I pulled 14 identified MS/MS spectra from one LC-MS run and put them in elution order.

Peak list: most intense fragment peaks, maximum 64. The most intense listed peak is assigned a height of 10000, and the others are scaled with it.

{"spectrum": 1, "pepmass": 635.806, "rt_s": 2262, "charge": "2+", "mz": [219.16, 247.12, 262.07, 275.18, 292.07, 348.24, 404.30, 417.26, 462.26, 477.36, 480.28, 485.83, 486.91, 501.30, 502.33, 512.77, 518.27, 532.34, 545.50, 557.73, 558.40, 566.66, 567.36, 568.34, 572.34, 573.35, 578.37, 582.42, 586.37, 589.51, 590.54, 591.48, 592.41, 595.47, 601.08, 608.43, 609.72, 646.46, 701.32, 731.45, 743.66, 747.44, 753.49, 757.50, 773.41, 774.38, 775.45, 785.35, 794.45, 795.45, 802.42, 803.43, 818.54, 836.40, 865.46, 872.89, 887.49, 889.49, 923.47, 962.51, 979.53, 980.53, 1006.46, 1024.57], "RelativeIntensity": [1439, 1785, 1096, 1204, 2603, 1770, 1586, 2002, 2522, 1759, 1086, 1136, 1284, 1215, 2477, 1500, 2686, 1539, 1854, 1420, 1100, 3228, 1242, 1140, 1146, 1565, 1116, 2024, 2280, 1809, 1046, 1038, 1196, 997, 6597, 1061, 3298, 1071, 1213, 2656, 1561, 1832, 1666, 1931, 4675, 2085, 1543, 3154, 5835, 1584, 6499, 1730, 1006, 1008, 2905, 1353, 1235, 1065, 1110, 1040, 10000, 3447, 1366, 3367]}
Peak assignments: [(518.27, "y4"), (794.45, "y6"), (865.46, "y7"), (979.53, "y8"), (292.07, "b2"), (477.36, "b4"), (753.49, "b6"), (962.51, "y8-17"), (275.18, "b2-17"), (795.45, "y6 13C"), (980.53, "y8 13C")]
ID: YQNAYIQENK
Est. probability: 90%
Alternatives: none in contention
Modifications: none; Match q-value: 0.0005

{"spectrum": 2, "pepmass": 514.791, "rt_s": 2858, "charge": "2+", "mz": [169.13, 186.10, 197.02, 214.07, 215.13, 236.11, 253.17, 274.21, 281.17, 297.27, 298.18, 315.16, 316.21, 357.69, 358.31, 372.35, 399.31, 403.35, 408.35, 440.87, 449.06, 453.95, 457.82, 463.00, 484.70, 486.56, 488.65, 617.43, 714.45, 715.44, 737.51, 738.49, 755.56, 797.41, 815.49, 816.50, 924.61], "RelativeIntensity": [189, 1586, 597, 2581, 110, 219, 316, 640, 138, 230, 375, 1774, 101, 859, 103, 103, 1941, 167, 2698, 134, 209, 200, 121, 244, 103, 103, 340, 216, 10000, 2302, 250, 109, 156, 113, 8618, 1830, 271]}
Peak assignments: [(274.21, "y2"), (617.43, "y5"), (714.45, "y6"), (357.69, "y6^2+"), (815.49, "y7"), (408.35, "y7^2+"), (214.07, "b2"), (315.16, "b3"), (399.31, "y7-18^2+"), (197.02, "b2-17"), (297.27, "b3-18"), (298.18, "b3-17"), (737.51, "b7-18"), (186.10, "a2"), (715.44, "y6 13C"), (816.50, "y7 13C")]
ID: NVTPLTEVR
Est. probability: 99%
Alternatives: none in contention
Modifications: none; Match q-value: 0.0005

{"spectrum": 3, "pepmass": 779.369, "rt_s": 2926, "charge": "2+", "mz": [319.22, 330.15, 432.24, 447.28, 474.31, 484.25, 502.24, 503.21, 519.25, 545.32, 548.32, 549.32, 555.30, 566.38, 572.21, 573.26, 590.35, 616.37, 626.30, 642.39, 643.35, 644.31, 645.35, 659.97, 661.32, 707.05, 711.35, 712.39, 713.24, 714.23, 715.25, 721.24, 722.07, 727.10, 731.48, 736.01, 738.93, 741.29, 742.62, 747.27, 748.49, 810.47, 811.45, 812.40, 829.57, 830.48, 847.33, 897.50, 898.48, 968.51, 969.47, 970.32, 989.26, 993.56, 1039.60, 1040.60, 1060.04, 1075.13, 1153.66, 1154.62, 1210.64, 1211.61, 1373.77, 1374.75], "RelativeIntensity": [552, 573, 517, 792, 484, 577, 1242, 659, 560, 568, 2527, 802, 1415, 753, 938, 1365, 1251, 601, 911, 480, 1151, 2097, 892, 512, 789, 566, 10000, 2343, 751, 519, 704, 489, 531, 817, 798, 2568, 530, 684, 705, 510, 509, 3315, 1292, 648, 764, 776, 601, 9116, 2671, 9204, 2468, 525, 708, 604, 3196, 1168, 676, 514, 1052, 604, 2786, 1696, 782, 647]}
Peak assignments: [(319.22, "y3"), (447.28, "y4"), (548.32, "y5"), (711.35, "y6"), (810.47, "y7"), (897.50, "y8"), (968.51, "y9"), (1039.60, "y10"), (1153.66, "y11"), (1210.64, "y12"), (1373.77, "y13"), (736.01, "y14^2+"), (519.25, "b5"), (590.35, "b6"), (661.32, "b7"), (847.33, "b9"), (727.10, "y14-18^2+"), (330.15, "b3-18"), (502.24, "b5-17"), (572.21, "b6-18"), (573.26, "b6-17"), (643.35, "b7-18"), (644.31, "b7-17"), (731.48, "b8-17"), (829.57, "b9-18"), (830.48, "b9-17"), (993.56, "b10-17"), (549.32, "y5 13C"), (645.35, "b7-17 13C"), (712.39, "y6 13C"), (811.45, "y7 13C"), (898.48, "y8 13C"), (969.47, "y9 13C"), (1040.60, "y10 13C"), (1154.62, "y11 13C"), (1211.61, "y12 13C"), (1374.75, "y13 13C")]
ID: SPYGNAASVYTQSGR
Est. probability: 99%
Alternatives: none in contention
Modifications: none; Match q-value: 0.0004

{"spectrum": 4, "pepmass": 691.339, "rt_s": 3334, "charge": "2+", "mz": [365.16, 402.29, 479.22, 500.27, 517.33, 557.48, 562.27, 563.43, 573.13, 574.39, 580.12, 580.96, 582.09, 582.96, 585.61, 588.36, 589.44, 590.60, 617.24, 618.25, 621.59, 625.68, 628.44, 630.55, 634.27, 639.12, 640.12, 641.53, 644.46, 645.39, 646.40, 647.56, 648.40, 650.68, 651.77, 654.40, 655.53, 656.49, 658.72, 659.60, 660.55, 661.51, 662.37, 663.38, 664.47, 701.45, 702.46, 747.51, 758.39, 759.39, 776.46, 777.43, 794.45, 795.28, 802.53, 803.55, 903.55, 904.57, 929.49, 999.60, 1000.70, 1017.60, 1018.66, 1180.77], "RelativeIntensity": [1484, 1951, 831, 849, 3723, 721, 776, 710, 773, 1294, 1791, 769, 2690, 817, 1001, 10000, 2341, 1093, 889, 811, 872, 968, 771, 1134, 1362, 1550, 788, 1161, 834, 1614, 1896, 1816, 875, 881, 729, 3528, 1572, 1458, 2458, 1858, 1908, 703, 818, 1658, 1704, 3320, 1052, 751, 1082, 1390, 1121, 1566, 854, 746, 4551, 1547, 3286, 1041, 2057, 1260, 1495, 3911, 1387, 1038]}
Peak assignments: [(402.29, "y3"), (517.33, "y4"), (588.36, "y5"), (701.45, "y6"), (802.53, "y7"), (903.55, "y8"), (1017.60, "y9"), (1180.77, "y10"), (365.16, "b3"), (479.22, "b4"), (794.45, "b7"), (999.60, "y9-18"), (562.27, "b5-18"), (663.38, "b6-18"), (776.46, "b7-18"), (777.43, "b7-17"), (500.27, "y4-17 or y9-18^2+"), (589.44, "y5 13C"), (702.46, "y6 13C"), (803.55, "y7 13C"), (904.57, "y8 13C"), (1018.66, "y9 13C")]
ID: NSYNTTIADLNR
Est. probability: 99%
Alternatives: none in contention
Modifications: none; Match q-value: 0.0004

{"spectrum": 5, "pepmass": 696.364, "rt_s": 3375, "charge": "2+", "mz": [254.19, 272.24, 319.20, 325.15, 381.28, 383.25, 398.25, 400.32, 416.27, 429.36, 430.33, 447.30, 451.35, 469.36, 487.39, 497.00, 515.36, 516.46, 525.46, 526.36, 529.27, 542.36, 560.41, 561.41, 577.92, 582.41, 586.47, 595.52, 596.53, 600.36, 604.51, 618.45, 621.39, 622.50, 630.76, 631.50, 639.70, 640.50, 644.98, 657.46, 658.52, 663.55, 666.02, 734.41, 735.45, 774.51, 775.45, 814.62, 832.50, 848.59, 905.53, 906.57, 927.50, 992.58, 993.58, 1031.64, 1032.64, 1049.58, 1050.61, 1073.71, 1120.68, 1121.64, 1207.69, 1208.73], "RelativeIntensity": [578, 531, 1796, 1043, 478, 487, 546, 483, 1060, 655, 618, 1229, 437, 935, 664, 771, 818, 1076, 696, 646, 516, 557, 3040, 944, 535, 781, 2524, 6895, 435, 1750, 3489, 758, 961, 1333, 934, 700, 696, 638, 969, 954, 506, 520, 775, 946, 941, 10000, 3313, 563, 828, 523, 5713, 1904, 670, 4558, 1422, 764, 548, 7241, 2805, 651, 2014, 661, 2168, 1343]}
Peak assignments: [(319.20, "y3"), (447.30, "y4"), (560.41, "y5"), (774.51, "y7"), (905.53, "y8"), (992.58, "y9"), (497.00, "y9^2+"), (1049.58, "y10"), (525.46, "y10^2+"), (1120.68, "y11"), (1207.69, "y12"), (604.51, "y12^2+"), (272.24, "b3"), (400.32, "b5"), (487.39, "b6"), (618.45, "b7"), (832.50, "b9"), (1073.71, "b11"), (429.36, "y4-18"), (542.36, "y5-18"), (657.46, "y6-18"), (1031.64, "y10-18"), (516.46, "y10-18^2+"), (595.52, "y12-18^2+"), (254.19, "b3-18"), (325.15, "b4-18"), (383.25, "b5-17"), (469.36, "b6-18"), (600.36, "b7-18"), (927.50, "b10-18"), (561.41, "y5 13C"), (658.52, "y6-18 13C"), (775.45, "y7 13C"), (906.57, "y8 13C"), (993.58, "y9 13C"), (1050.61, "y10 13C"), (1121.64, "y11 13C"), (1208.73, "y12 13C")]
ID: LASAGSMVDLQTAK
Est. probability: 99%
Alternatives: none in contention
Modifications: none; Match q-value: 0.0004

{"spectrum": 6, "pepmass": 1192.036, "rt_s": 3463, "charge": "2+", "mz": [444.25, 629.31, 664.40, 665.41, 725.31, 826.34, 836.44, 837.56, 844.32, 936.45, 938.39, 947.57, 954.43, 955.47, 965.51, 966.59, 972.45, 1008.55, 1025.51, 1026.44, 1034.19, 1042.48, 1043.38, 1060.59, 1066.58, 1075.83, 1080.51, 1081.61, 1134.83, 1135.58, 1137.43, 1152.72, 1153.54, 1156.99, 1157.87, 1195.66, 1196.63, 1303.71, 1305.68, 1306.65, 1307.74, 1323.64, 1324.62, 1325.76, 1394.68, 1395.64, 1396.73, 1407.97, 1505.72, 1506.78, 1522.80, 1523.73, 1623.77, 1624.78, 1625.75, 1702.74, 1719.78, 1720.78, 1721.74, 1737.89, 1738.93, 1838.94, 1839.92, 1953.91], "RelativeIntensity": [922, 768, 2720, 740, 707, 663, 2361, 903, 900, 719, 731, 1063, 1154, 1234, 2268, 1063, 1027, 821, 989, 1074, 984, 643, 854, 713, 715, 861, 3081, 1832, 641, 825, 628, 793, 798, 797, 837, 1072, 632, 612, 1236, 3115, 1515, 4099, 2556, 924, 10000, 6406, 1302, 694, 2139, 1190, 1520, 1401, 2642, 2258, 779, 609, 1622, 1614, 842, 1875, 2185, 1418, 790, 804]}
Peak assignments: [(444.25, "y4"), (664.40, "y6"), (836.44, "y8"), (965.51, "y9"), (1080.51, "y10"), (1195.66, "y11"), (1323.64, "y12"), (1394.68, "y13"), (1522.80, "y14"), (1623.77, "y15"), (1737.89, "y16"), (1838.94, "y17"), (1034.19, "y19^2+"), (1060.59, "b10"), (1303.71, "b12"), (947.57, "y9-18"), (1305.68, "y12-18"), (1306.65, "y12-17"), (1505.72, "y14-17"), (629.31, "b6-17"), (844.32, "b8-17"), (972.45, "b9-17"), (1042.48, "b10-18"), (1043.38, "b10-17"), (1702.74, "b16-17"), (1719.78, "b16 or y16-18"), (665.41, "y6 13C"), (837.56, "y8 13C"), (966.59, "y9 13C"), (1081.61, "y10 13C"), (1196.63, "y11 13C"), (1307.74, "y12-17 13C"), (1324.62, "y12 13C"), (1395.64, "y13 13C"), (1506.78, "y14-17 13C"), (1523.73, "y14 13C"), (1624.78, "y15 13C"), (1738.93, "y16 13C"), (1839.92, "y17 13C")]
ID: NTTNNTNTQAQDDEGDGYLALK
Est. probability: 99%
Alternatives: none in contention
Modifications: none; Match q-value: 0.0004

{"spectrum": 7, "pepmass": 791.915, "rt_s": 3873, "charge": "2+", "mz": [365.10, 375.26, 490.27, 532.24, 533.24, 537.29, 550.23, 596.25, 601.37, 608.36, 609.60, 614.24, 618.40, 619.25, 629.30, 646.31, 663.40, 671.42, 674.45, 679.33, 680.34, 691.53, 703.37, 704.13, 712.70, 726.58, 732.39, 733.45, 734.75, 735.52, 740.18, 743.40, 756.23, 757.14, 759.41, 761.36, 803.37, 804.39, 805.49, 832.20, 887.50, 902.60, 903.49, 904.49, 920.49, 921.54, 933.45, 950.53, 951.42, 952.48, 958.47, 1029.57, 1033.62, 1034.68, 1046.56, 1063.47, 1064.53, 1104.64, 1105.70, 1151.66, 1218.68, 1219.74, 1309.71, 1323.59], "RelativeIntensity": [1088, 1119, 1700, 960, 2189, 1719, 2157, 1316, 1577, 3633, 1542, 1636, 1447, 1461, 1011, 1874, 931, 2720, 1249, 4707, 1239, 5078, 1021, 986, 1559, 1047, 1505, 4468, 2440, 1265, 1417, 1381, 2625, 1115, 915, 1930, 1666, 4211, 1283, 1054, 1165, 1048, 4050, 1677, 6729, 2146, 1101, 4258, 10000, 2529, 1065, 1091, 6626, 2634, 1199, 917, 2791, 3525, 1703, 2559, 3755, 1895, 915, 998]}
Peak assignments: [(537.29, "y4"), (608.36, "y5"), (679.33, "y6"), (920.49, "y8"), (1033.62, "y9"), (1104.64, "y10"), (1218.68, "y11"), (691.53, "y12^2+"), (365.10, "b3"), (550.23, "b5"), (663.40, "b6"), (1046.56, "b10"), (903.49, "y8-17"), (532.24, "b5-18"), (533.24, "b5-17"), (646.31, "b6-17"), (887.50, "b8-17"), (958.47, "b9-17"), (1029.57, "b10-17"), (680.34, "y6 13C"), (921.54, "y8 13C"), (1034.68, "y9 13C"), (1105.70, "y10 13C"), (1219.74, "y11 13C")]
ID: NSYNAIQLAAFDKK
Est. probability: 99%
Alternatives: none in contention
Modifications: none; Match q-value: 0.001

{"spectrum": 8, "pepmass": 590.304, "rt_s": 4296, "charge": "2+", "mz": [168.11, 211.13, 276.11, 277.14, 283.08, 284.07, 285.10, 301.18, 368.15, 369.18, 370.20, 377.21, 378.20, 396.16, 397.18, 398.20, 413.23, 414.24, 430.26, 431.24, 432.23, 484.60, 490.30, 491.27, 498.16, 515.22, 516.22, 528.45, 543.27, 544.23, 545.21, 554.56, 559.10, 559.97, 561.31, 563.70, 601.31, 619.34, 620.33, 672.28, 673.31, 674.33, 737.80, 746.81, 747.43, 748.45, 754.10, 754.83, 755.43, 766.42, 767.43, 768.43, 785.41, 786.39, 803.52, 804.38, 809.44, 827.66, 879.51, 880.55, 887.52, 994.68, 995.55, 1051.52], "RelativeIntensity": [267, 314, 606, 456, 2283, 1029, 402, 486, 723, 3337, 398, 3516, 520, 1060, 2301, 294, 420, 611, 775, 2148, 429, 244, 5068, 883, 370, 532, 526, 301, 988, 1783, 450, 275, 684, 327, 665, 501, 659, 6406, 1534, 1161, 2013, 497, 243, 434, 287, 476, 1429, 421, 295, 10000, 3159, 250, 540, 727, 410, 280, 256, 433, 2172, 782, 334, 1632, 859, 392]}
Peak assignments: [(276.11, "y2"), (377.21, "y3"), (490.30, "y4"), (619.34, "y5"), (766.42, "y6"), (879.51, "y7"), (994.68, "y8"), (1051.52, "y9"), (301.18, "b3"), (414.24, "b4"), (561.31, "b5"), (803.52, "b7"), (601.31, "y5-18"), (748.45, "y6-18"), (431.24, "y7-18^2+"), (168.11, "b2-18"), (283.08, "b3-18"), (396.16, "b4-18"), (397.18, "b4-17"), (543.27, "b5-18"), (544.23, "b5-17"), (672.28, "b6-18"), (673.31, "b6-17"), (785.41, "b7-18"), (786.39, "b7-17"), (887.52, "b8-17"), (378.20, "y3 13C"), (398.20, "b4-17 13C"), (491.27, "y4 13C"), (545.21, "b5-17 13C"), (620.33, "y5 13C"), (674.33, "b6-17 13C"), (767.43, "y6 13C"), (880.55, "y7 13C"), (995.55, "y8 13C")]
ID: QGDIFELTTR
Est. probability: 99%
Alternatives: none in contention
Modifications: none; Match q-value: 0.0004

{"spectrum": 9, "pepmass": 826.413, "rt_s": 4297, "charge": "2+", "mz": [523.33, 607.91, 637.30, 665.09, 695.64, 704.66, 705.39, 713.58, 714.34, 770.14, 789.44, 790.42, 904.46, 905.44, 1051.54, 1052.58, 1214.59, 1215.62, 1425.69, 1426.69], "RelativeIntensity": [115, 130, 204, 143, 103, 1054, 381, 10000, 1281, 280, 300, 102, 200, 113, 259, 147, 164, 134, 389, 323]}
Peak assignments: [(523.33, "y4"), (789.44, "y6"), (1051.54, "y8"), (1425.69, "y11"), (713.58, "y11^2+"), (770.14, "y12^2+"), (704.66, "y11-18^2+"), (790.42, "y6 13C"), (1052.58, "y8 13C"), (1426.69, "y11 13C")]
ID: IIPNYFDHEFTQK
Est. probability: 99%
Alternatives: none in contention
Modifications: none; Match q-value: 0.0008

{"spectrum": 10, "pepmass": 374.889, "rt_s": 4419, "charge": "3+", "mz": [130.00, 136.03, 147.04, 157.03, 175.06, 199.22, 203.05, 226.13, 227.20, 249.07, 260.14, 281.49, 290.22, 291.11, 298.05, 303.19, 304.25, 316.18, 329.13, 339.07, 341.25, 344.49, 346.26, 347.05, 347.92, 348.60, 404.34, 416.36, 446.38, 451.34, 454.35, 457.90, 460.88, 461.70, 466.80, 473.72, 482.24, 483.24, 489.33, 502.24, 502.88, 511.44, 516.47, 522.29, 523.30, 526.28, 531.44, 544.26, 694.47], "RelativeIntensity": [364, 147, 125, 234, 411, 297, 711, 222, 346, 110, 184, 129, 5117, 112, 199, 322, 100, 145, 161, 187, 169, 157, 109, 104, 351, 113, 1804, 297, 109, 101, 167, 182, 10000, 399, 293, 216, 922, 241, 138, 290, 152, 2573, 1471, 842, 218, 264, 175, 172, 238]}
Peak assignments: [(303.19, "y2"), (416.36, "y3"), (290.22, "y4^2+"), (694.47, "y5"), (347.92, "y5^2+"), (404.34, "y6^2+"), (460.88, "y7^2+"), (511.44, "y8^2+"), (203.05, "b2"), (526.28, "b5-18"), (175.06, "a2")]
ID: TTLLDYIRK
Est. probability: 99%
Alternatives: none in contention
Modifications: none; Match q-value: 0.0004

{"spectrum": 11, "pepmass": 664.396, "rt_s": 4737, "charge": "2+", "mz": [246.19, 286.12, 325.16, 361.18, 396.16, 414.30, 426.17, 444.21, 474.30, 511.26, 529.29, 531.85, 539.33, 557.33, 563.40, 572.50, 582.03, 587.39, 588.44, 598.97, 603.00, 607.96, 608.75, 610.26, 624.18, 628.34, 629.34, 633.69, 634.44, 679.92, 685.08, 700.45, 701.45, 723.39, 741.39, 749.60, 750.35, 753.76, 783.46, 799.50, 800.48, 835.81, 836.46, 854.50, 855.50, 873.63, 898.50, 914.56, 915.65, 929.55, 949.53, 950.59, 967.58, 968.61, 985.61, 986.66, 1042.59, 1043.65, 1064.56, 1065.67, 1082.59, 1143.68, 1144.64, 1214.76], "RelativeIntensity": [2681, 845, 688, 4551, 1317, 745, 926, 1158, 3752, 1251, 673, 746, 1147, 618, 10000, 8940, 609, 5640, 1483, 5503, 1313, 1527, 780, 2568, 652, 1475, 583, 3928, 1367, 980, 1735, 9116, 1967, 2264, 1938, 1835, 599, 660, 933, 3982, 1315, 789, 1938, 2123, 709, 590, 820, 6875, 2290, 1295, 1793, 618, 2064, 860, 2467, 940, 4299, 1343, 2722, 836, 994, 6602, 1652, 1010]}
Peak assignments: [(246.19, "y2"), (361.18, "y3"), (474.30, "y4"), (587.39, "y5"), (700.45, "y6"), (799.50, "y7"), (914.56, "y8"), (985.61, "y9"), (1042.59, "y10"), (1143.68, "y11"), (572.50, "y11^2+"), (1214.76, "y12"), (607.96, "y12^2+"), (286.12, "b3"), (414.30, "b5"), (529.29, "b6"), (628.34, "b7"), (741.39, "b8"), (854.50, "b9"), (967.58, "b10"), (1082.59, "b11"), (598.97, "y12-18^2+"), (325.16, "b4-18"), (396.16, "b5-18"), (511.26, "b6-18"), (610.26, "b7-18"), (723.39, "b8-18"), (836.46, "b9-18"), (949.53, "b10-18"), (1064.56, "b11-18"), (588.44, "y5 13C"), (629.34, "b7 13C"), (701.45, "y6 13C"), (800.48, "y7 13C"), (855.50, "b9 13C"), (915.65, "y8 13C"), (986.66, "y9 13C"), (1043.65, "y10 13C"), (1065.67, "b11-18 13C"), (1144.64, "y11 13C")]
ID: IATGADVILIDVK
Est. probability: 99%
Alternatives: none in contention
Modifications: none; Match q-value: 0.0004

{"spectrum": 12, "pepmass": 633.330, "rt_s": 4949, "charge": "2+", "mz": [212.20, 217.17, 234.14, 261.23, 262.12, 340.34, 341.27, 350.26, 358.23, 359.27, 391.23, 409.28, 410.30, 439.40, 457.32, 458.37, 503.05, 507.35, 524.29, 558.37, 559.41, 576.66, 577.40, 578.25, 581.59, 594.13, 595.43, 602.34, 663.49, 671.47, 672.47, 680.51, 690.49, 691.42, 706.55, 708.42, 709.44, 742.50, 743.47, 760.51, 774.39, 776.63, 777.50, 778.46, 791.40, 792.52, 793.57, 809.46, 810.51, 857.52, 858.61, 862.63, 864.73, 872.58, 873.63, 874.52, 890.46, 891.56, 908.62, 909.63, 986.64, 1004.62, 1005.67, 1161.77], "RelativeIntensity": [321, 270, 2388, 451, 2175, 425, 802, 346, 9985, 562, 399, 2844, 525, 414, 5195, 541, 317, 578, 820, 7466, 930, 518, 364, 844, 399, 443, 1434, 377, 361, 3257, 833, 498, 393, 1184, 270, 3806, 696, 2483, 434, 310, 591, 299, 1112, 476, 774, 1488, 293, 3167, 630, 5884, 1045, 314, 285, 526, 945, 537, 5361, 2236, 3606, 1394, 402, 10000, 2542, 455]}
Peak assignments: [(261.23, "y2"), (358.23, "y3"), (457.32, "y4"), (558.37, "y5"), (671.47, "y6"), (742.50, "y7"), (857.52, "y8"), (1004.62, "y9"), (262.12, "b2"), (409.28, "b3"), (524.29, "b4"), (595.43, "b5"), (708.42, "b6"), (809.46, "b7"), (908.62, "b8"), (340.34, "y3-18"), (341.27, "y3-17"), (439.40, "y4-18"), (986.64, "y9-18"), (391.23, "b3-18"), (507.35, "b4-17"), (577.40, "b5-18"), (578.25, "b5-17"), (690.49, "b6-18"), (691.42, "b6-17"), (791.40, "b7-18"), (792.52, "b7-17"), (890.46, "b8-18"), (234.14, "a2"), (359.27, "y3 13C"), (410.30, "b3 13C"), (458.37, "y4 13C"), (559.41, "y5 13C"), (672.47, "y6 13C"), (709.44, "b6 13C"), (743.47, "y7 13C"), (793.57, "b7-17 13C"), (810.51, "b7 13C"), (858.61, "y8 13C"), (891.56, "b8-18 13C"), (909.63, "b8 13C"), (1005.67, "y9 13C")]
ID: NFFDAITVPNK
Est. probability: 99%
Alternatives: none in contention
Modifications: none; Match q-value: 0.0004

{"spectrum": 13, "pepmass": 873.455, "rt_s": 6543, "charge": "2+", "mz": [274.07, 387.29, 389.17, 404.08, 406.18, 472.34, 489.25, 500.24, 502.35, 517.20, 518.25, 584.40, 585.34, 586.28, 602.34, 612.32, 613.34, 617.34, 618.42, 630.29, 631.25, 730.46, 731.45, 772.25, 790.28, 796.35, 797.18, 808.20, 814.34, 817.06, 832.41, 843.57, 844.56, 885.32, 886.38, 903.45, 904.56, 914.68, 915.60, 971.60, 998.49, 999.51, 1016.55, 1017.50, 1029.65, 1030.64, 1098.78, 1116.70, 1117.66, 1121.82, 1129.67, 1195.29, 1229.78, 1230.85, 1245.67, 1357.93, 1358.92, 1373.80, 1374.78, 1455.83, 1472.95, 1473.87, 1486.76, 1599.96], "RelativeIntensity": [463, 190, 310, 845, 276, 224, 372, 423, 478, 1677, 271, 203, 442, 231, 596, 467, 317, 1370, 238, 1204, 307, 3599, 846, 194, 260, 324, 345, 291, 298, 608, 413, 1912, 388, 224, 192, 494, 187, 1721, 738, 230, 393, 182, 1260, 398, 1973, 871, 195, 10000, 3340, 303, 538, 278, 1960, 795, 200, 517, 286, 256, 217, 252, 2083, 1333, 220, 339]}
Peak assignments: [(502.35, "y4"), (617.34, "y5"), (730.46, "y6"), (843.57, "y7"), (914.68, "y8"), (1029.65, "y9"), (1116.70, "y10"), (1229.78, "y11"), (1357.93, "y12"), (1472.95, "y13"), (817.06, "y14^2+"), (274.07, "b2"), (389.17, "b3"), (517.20, "b4"), (630.29, "b5"), (832.41, "b7"), (903.45, "b8"), (1016.55, "b9"), (1129.67, "b10"), (1373.80, "b12"), (1486.76, "b13"), (1599.96, "b14"), (1455.83, "y13-17"), (500.24, "b4-17"), (612.32, "b5-18"), (814.34, "b7-18"), (998.49, "b9-18"), (489.25, "a4"), (602.34, "a5"), (518.25, "b4 13C"), (618.42, "y5 13C"), (631.25, "b5 13C"), (731.45, "y6 13C"), (844.56, "y7 13C"), (904.56, "b8 13C"), (915.60, "y8 13C"), (1017.50, "b9 13C"), (1030.64, "y9 13C"), (1117.66, "y10 13C"), (1230.85, "y11 13C"), (1358.92, "y12 13C"), (1374.78, "b12 13C"), (1473.87, "y13 13C")]
ID: IC[Carbamidomethyl]DQISDAILDEILK
Est. probability: 99%
Alternatives: none in contention
Modifications: carbamidomethylation on C2; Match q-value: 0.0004

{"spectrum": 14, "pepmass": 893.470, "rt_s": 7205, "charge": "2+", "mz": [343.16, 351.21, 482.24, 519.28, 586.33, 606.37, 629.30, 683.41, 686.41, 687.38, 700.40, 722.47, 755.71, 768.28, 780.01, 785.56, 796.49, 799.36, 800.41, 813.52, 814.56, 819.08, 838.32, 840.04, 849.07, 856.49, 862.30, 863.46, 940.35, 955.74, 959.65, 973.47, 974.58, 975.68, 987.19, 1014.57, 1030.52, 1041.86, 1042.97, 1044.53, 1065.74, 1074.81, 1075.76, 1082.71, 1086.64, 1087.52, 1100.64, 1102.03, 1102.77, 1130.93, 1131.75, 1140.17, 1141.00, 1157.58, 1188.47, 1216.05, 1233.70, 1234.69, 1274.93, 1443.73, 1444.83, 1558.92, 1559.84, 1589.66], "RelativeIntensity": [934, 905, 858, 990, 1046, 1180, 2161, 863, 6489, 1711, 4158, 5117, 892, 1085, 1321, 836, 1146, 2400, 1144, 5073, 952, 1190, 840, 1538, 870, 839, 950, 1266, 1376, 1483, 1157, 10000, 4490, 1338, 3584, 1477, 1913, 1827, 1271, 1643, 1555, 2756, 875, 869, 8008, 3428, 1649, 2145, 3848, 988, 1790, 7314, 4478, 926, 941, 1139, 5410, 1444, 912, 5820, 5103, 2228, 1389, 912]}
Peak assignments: [(351.21, "y3"), (482.24, "y4"), (629.30, "y5"), (686.41, "y6"), (799.36, "y7"), (973.47, "y9"), (1086.64, "y10"), (1233.70, "y11"), (1443.73, "y13"), (722.47, "y13^2+"), (1558.92, "y14"), (780.01, "y14^2+"), (343.16, "b3"), (700.40, "b6"), (813.52, "b7"), (1100.64, "b10"), (1157.58, "b11"), (683.41, "b6-17"), (796.49, "b7-17"), (1082.71, "b10-18"), (785.56, "a7"), (687.38, "y6 13C"), (800.41, "y7 13C"), (814.56, "b7 13C"), (974.58, "y9 13C"), (1087.52, "y10 13C"), (1234.69, "y11 13C"), (1444.83, "y13 13C"), (1559.84, "y14 13C")]
ID: NIDPLFLSSIGFMGFK
Est. probability: 99%
Alternatives: none in contention
Modifications: none; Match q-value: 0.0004

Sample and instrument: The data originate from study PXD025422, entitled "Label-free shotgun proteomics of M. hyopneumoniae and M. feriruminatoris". Species listed for the study: Mesomycoplasma hyopneumoniae 232 and Mycoplasma feriruminatoris. Whole-proteome label-free shotgun comparison of a slow-growing mycoplasma (M. hyopneumoniae) and a fast-growing one (M. feriruminatoris) to study proteome features linked to growth rate. Cells of each species were grown in their own medium, lysed with urea or SDS buffer, with two biological replicates per condition and species. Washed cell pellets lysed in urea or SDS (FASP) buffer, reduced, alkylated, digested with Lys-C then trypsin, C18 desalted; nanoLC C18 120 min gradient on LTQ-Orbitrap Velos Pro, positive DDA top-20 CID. The digest was prepared with trypsin. MS/MS on LTQ Orbitrap Velos, fragmentation by CID. Fragment m/z values are accurate only to about 0.5.